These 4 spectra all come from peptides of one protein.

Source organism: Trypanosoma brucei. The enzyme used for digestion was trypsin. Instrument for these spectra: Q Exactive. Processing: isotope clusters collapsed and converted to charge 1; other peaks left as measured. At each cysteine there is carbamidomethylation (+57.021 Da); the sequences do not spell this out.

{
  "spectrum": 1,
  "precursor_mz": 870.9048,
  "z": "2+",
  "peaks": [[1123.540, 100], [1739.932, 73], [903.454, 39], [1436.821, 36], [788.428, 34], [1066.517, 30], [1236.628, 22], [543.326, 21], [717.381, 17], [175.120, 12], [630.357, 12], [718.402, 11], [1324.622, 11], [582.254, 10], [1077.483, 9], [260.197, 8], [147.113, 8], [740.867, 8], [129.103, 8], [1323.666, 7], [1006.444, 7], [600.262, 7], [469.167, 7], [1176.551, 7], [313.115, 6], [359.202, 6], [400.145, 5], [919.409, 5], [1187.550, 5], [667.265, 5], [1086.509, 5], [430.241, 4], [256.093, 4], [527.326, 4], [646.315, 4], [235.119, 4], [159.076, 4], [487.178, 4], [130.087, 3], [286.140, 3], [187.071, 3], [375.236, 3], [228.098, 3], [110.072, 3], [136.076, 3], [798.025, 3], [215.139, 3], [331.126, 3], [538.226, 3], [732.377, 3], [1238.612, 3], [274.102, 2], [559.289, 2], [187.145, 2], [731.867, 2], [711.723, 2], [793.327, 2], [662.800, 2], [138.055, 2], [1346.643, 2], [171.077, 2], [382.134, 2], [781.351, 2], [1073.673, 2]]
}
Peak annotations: 175.120 [y1] | 375.236 [y3] | 543.326 [y5] | 630.357 [y6] | 788.428 [y8] | 903.454 [y9] | 1066.517 [y10] | 1123.540 [y11] | 1236.628 [y12] | 1323.666 [y13] | 274.102 [b3] | 331.126 [b4] | 256.093 [b3-H2O] | 313.115 [b4-H2O] | 400.145 [b5-H2O] | 487.178 [b6-H2O] | 600.262 [b7-H2O] | 159.076 [int GT] | 187.071 [int DA] | 136.076 [imm Y]
Best match: DGTGSSLGYDASSPASLR (confidence 0.99)

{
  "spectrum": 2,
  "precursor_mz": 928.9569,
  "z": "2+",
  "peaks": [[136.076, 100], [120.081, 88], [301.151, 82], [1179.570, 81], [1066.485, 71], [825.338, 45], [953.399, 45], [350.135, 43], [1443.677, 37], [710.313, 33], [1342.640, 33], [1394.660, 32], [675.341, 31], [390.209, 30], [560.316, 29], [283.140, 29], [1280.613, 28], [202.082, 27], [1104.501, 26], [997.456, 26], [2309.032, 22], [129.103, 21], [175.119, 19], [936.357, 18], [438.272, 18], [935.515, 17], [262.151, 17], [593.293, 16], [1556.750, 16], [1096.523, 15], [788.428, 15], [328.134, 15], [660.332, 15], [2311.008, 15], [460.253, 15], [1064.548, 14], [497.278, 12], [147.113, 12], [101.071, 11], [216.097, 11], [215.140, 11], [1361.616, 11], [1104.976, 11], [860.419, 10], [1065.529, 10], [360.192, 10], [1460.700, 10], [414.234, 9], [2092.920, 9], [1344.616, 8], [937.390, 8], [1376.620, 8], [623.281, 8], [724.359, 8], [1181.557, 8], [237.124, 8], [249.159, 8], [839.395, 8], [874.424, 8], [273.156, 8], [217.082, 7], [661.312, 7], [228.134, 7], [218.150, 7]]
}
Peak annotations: 147.113 [y1] | 218.150 [y2] | 460.253 [y5] | 623.281 [y6] | 710.313 [y7] | 825.338 [y8] | 953.399 [y9] | 1066.485 [y10] | 1179.570 [y11] | 1342.640 [y12] | 1443.677 [y13] | 1556.750 [y14] | 202.082 [b2] | 301.151 [b3] | 414.234 [b4] | 129.103 [y1-H2O] | 283.140 [b3-H2O] | 497.278 [b5-H2O] | 660.332 [b6-H2O] | 661.312 [b6-NH3] | 273.156 [a3] | 215.140 [int LT] | 101.071 [imm Q] | 136.076 [imm Y]
Best match: NSVLTYLLQDSM[Dioxidation]GGQAK (confidence 0.90)

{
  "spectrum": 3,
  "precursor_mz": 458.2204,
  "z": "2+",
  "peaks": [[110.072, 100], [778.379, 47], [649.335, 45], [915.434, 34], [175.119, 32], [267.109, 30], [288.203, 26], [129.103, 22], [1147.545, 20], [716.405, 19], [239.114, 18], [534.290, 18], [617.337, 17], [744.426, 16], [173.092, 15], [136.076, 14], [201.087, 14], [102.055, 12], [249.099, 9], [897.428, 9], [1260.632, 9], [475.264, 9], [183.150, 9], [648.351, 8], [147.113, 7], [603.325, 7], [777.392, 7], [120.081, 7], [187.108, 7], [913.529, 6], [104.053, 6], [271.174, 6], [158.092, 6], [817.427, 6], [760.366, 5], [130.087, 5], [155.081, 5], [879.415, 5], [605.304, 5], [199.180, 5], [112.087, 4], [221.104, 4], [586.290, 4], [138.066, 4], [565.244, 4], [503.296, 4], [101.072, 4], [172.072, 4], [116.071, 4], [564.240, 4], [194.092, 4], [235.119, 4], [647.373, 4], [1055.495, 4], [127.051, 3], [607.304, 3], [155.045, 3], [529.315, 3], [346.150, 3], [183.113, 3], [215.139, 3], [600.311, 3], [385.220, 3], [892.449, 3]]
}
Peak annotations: 175.119 [y1] | 288.203 [y2] | 649.335 [y5] | 778.379 [y6] | 267.109 [b2] | 158.092 [y1-NH3] | 271.174 [y2-NH3] | 760.366 [y6-H2O] | 249.099 [b2-H2O] | 239.114 [a2] | 915.434 [prec] | 102.055 [imm E] | 104.053 [imm M] | 110.072 [imm H] | 112.087 [imm R-NH3]
Best match: HETMQ[Deamidated]LR (confidence 0.95)

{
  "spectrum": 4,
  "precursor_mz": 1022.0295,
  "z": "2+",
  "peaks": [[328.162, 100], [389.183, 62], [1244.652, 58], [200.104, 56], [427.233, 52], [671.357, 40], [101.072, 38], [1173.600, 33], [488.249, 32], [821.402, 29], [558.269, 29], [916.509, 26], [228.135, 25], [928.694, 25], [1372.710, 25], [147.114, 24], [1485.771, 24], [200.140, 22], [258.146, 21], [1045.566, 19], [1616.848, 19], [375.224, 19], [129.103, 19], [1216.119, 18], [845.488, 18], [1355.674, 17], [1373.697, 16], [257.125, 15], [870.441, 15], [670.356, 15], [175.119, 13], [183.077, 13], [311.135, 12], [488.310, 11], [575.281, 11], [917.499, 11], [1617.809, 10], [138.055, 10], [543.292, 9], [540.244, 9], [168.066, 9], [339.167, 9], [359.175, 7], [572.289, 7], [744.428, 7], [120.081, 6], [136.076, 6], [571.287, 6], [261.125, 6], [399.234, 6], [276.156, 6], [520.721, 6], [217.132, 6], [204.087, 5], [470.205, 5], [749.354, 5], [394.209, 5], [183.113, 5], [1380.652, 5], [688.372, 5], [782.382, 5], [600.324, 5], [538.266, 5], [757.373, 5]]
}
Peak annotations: 147.114 [y1] | 276.156 [y2] | 375.224 [y3] | 488.310 [y4] | 744.428 [y6] | 845.488 [y7] | 916.509 [y8] | 1045.566 [y9] | 1173.600 [y10] | 1244.652 [y11] | 1372.710 [y12] | 1616.848 [y14] | 200.104 [b2] | 328.162 [b3] | 427.233 [b4] | 558.269 [b5] | 671.357 [b6] | 870.441 [b8] | 129.103 [y1-H2O] | 258.146 [y2-H2O] | 1355.674 [y12-NH3] | 183.077 [b2-NH3] | 311.135 [b3-NH3] | 782.382 [b7-NH3] | 399.234 [a4] | 200.140 [int QV-CO] | 228.135 [int QV] | 257.125 [int QQ] | 359.175 [int QVM] | 101.072 [imm Q]
Best match: AQQVMLQAQEATQQLVEK (confidence 0.99)

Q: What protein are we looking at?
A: Kinesin-like protein (Tb10.61.1750, Q388B7).

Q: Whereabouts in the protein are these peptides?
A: DGTGSSLGYDASSPASLR (150-167), AQQVMLQAQEATQQLVEK (296-313), HETMQLR (316-322), NSVLTYLLQDSMGGQAK (765-781).

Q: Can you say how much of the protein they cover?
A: That is 60 of 820 residues, so 7%.